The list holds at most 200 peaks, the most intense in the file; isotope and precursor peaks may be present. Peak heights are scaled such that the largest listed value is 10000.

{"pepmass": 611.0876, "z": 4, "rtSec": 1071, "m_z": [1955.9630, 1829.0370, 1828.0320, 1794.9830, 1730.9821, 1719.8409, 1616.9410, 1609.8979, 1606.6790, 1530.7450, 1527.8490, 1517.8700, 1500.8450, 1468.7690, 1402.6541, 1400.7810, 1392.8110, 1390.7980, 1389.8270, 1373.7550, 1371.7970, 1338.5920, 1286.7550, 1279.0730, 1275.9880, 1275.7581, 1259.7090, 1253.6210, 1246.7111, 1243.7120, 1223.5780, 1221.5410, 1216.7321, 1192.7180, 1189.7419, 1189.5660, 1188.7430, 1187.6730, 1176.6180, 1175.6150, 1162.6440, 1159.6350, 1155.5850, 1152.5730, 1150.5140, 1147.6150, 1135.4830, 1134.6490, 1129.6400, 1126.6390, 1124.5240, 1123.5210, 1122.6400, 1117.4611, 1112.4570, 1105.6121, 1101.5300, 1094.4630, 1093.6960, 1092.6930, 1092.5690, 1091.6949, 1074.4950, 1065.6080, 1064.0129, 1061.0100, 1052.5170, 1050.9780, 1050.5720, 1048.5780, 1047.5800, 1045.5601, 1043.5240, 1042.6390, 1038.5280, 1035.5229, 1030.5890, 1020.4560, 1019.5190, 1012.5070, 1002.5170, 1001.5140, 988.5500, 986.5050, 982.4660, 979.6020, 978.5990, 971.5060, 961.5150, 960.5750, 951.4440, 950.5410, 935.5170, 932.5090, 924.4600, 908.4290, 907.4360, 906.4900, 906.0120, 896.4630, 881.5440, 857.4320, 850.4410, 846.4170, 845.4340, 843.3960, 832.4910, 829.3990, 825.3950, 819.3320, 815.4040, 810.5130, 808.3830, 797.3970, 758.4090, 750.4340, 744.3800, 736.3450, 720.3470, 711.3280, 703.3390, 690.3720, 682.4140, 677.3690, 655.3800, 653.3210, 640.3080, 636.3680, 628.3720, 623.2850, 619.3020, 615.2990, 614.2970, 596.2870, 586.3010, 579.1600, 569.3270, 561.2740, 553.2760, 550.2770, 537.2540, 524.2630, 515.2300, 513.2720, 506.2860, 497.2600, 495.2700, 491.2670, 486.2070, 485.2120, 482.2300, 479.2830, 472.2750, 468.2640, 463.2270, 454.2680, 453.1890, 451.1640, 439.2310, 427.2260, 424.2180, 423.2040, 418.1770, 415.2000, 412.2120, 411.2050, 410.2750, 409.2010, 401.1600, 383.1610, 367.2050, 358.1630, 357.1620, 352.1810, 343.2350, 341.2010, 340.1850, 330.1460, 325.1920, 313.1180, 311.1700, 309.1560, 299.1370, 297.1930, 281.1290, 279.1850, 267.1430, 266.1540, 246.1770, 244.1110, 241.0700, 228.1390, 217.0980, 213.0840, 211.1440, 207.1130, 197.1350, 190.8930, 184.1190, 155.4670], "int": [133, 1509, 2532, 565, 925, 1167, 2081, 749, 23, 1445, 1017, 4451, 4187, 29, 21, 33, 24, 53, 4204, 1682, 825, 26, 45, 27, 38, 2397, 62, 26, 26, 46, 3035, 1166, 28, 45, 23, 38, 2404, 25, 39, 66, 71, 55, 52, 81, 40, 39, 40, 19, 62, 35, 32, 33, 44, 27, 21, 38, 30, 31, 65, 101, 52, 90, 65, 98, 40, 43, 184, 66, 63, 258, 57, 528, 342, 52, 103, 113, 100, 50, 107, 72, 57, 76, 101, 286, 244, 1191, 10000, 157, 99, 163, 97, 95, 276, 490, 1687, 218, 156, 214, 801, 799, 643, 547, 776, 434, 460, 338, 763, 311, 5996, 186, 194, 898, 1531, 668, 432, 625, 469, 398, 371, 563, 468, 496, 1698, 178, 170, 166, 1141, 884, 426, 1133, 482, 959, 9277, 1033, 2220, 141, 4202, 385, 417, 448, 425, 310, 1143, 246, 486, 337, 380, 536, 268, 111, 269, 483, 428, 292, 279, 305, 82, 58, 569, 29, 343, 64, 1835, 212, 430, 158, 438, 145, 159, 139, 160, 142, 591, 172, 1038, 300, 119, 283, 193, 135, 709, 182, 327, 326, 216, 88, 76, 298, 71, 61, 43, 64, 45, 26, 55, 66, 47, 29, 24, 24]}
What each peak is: 246.1770 = y2; 343.2350 = y3; 472.2750 = y4; 569.3270 = y5; 682.4140 = y6; 810.5130 = y7; 881.5440 = y8; 978.5990 = y9; 1091.6949 = y10; 1188.7430 = y11; 1275.7581 = y12; 1389.8270 = y13; 1517.8700 = y14; 1616.9410 = y15; 1730.9821 = y16; 1828.0320 = y17; 418.1770 = b3; 515.2300 = b4; 614.2970 = b5; 825.3950 = b7; 924.4600 = b8; 1052.5170 = b9; 454.2680 = y4-H2O; 960.5750 = y9-H2O; 1371.7970 = y13-H2O; 1500.8450 = y14-NH3; 750.4340 = y14-H2O²⁺; 906.0120 = y17-NH3²⁺; 596.2870 = b5-H2O; 299.1370 = b5-NH3²⁺; 907.4360 = b8-NH3; 586.3010 = a5; 797.3970 = a7; 896.4630 = a8; 211.1440 = internal PI; 297.1930 = internal PAK; 311.1700 = internal VPN; 340.1850 = internal LPE; 357.1620 = internal C[Carbamidomethyl]PV; 410.2750 = internal IPAK; 439.2310 = internal PNVQ; 553.2760 = internal PNVQN; 636.3680 = internal PAKLPE; 640.3080 = internal PNVQNS; 358.1630 = internal C[Carbamidomethyl]PV 13C; 615.2990 = b5 13C; 979.6020 = y9 13C; 1092.6930 = y10 13C; 1093.6960 = y10 13C2; 1189.7419 = y11 13C; 1829.0370 = y17 13C
Match: KEC[Carbamidomethyl]PVPNVQNSPIPAKLPEPVK (0.99)
Modifications: carbamidomethylation on C3 | Theoretical neutral mass: 2440.3148 Da | Mass error: +2.7 ppm | Share of listed intensity explained: 68% | Cleavages seen: 18 of 21 | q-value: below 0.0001

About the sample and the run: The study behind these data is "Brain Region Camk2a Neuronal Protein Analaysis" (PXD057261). The sample comes from Mus musculus. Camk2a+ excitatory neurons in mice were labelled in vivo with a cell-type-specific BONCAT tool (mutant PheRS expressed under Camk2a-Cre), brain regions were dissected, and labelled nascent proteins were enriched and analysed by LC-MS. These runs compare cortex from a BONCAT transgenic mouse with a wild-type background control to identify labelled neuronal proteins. The sample: extract: BONCAT-labelled protein enrichment (DBCO beads). Enzyme used for proteolysis: trypsin. MS/MS acquired on timsTOF Pro.